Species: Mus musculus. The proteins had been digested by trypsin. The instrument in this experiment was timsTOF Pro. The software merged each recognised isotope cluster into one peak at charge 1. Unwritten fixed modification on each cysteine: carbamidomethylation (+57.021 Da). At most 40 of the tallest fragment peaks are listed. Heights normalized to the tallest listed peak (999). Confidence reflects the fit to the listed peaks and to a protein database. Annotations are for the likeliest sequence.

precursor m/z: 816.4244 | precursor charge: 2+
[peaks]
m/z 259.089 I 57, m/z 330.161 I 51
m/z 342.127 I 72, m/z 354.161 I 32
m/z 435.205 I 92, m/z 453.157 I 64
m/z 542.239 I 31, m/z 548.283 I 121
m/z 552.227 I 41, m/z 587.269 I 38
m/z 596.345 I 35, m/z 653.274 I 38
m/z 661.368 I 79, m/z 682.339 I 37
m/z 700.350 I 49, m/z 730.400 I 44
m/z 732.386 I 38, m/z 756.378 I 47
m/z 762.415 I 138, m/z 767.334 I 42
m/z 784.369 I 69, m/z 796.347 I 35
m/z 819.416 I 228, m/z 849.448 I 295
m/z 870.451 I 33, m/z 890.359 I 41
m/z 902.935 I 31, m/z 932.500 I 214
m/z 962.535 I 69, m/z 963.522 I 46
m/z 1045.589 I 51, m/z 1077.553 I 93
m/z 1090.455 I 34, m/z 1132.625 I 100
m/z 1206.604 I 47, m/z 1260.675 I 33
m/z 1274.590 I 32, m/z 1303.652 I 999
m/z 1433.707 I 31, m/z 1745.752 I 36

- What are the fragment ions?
  y7 (732.39), y8 +S (819.42), y9 +I (932.50), y10 +L (1045.59), y11 +S (1132.63), y12 +Q (1260.68), b2 +EE (259.09), b5 +LQS (587.27), b6 +L (700.35), b3-H2O (354.16), b6-H2O (682.34)

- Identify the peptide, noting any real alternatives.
  EELQSLISSLEAANK, 0.99